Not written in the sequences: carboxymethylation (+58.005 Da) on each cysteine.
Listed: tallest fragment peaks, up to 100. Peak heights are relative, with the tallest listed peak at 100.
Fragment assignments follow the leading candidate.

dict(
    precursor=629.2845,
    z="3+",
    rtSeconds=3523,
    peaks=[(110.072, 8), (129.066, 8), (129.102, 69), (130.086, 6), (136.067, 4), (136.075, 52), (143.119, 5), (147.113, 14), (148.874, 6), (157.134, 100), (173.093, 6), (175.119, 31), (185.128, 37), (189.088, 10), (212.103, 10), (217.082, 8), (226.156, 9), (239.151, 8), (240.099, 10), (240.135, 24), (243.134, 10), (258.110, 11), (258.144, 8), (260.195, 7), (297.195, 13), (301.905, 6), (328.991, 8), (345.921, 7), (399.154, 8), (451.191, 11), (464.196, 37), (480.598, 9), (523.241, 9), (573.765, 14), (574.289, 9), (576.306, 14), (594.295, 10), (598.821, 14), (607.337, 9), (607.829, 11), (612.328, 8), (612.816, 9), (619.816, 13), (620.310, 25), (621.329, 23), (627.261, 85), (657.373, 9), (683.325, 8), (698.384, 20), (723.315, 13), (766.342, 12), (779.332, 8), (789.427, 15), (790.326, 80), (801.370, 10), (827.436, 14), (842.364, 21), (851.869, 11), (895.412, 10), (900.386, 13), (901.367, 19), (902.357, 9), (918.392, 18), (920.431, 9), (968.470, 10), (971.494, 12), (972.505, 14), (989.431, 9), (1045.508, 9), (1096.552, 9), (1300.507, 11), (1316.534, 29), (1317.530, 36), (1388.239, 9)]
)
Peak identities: a2+ at 157.134 | y4+ at 627.261 | y5+ at 790.326 | immonium Y at 136.075 | b2+ at 185.128 | y3+ at 464.196 | y10+ iso1 at 1317.530 | y1+ at 175.119 | y10+ at 1316.534 | y13-H2O++ at 842.364 | y6-NH3+ at 901.367 | y6+ at 918.392 | y6-NH3++ at 451.191 | internal EQ at 258.110 | internal LE at 243.134 | internal EQ-H2O at 240.099 | b9+ at 968.470 | internal KP at 226.156 | y7+ at 989.431 | b10+ at 1096.552 | internal PDDA at 399.154
Best candidate: ALEQKPDDAQYYCQR [confident]
Molecular formula: C80H120N22O29S | Share of listed intensity explained: 50% | Bond coverage: 8 of 14 | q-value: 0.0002 | From protein: Protein SGT1 homolog (SUGT1, Q9Y2Z0) | Protein positions: 37-51

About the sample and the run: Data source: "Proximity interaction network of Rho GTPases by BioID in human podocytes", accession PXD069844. The material is from Homo sapiens. The sample: material: immortalized podocytes, streptavidin pulldown; treatment: BioID bait Rac1; genotype: nucleotide-free mutant. The proteins were cleaved with trypsin. These spectra were measured on Orbitrap Fusion.